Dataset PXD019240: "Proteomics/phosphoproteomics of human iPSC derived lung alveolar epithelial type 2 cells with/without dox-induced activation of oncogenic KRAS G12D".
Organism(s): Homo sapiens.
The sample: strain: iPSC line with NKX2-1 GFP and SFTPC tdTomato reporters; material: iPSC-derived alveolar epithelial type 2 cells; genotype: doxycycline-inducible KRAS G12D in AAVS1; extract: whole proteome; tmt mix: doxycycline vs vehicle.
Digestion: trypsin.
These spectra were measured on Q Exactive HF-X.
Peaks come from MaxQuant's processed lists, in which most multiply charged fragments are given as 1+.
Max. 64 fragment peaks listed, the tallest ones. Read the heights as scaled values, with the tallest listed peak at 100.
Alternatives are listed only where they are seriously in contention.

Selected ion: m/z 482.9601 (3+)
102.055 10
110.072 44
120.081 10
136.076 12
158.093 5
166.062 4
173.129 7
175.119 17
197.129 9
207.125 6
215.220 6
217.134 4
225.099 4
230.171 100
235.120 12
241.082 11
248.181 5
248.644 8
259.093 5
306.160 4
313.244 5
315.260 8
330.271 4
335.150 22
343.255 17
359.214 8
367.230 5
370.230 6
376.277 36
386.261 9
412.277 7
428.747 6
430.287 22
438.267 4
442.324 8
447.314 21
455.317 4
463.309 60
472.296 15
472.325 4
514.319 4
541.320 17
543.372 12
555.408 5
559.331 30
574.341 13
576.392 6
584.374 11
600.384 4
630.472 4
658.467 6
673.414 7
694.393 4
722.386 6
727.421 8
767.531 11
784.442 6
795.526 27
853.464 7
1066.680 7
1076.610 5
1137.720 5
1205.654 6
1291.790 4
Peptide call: [+229.1629]-ELSPAGSISK[+229.1629] (0.90)
Formula: C58[13C]8H113N13[15N]2O20 | Precursor mass error: +6.2 ppm | Matched intensity: 39% | Protein match: Poly(A)-specific ribonuclease PARN (PARN, O95453) | Position in protein: 617-626 | Residues the ladder does not order: P4-A5
Annotated peaks: y1 at 376.28, y2 at 463.31, y3 at 576.39, b1 at 359.21, b2 at 472.30, b3 at 559.33, b5 at 727.42, b6 at 784.44, b3-H2O at 541.32, b7-H2O at 853.46, imm(E) at 102.06, cleaved tag at 230.17